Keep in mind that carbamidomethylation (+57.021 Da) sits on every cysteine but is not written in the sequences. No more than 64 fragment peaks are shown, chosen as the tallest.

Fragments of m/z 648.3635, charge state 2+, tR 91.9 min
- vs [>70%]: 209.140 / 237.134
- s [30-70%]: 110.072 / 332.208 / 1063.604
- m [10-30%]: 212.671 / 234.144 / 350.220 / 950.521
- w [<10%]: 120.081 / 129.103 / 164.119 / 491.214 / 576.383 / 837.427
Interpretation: HVLADNKAGRSK
Confidence: 90%
Mass error: +1.4 ppm | Share of listed intensity explained: 73% | Cleavages seen: 3 of 11 | Protein: Alpha-ketoglutarate permease (DC432_06570, A0A2T7WND3)
Fragment ions: 234.14 -> y2; 237.13 -> b2; 350.22 -> b3; 129.10 -> y1-H2O; 332.21 -> b3-H2O; 209.14 -> a2; 110.07 -> immonium H

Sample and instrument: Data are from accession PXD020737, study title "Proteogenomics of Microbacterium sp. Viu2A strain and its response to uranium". Sample: Microbacterium sp. Recorded for this sample: strain: Viu2A. Digested with trypsin. Instrument for these spectra: Q Exactive HF.